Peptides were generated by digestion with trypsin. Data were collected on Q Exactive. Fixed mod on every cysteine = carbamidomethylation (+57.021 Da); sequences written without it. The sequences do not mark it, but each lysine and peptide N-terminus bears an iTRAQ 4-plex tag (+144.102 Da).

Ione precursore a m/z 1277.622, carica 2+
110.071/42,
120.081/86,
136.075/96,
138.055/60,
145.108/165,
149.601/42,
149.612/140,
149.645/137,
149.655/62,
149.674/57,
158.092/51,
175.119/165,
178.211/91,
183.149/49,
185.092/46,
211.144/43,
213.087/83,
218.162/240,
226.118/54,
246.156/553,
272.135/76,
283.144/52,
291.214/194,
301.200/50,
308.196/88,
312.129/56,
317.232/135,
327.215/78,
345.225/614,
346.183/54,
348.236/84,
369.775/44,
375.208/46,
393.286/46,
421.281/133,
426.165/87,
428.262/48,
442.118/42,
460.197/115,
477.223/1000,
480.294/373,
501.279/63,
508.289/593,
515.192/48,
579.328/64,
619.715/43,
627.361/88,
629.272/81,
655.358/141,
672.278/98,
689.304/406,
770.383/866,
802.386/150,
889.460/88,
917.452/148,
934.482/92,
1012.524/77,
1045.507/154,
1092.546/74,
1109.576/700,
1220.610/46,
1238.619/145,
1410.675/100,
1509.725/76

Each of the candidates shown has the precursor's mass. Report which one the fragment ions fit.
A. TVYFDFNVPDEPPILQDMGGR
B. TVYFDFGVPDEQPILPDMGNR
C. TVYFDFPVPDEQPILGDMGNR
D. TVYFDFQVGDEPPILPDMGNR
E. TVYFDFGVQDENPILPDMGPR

The peptide is TVYFDFQVGDEPPILPDMGNR (D). The counts of b and y ions that match are 8 for A, 12 for B, 9 for C, 17 for D and 9 for E.

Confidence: high
Peaks accounted for:
175.119 y1
346.183 y3
477.223 y4
689.304 y6
802.386 y7
1012.524 y9
1109.576 y10
1238.619 y11
1410.675 y13
1509.725 y14
246.156 b1
345.225 b2
508.289 b3
655.358 b4
770.383 b5
917.452 b6
1045.507 b7
158.092 y1-NH3
272.135 y2-NH3
460.197 y4-NH3
672.278 y6-NH3
1092.546 y10-NH3
1220.610 y11-H2O
327.215 b2-H2O
218.162 a1
317.232 a2
480.294 a3
627.361 a4
889.460 a6
183.149 internal-PI-CO
185.092 internal-PD-CO
211.144 internal-PI
213.087 internal-PD
308.196 internal-PPI
421.281 internal-PPIL
426.165 internal-YFD
515.192 internal-PDMGN
120.081 immonium F
136.075 immonium Y
145.108 cleaved tag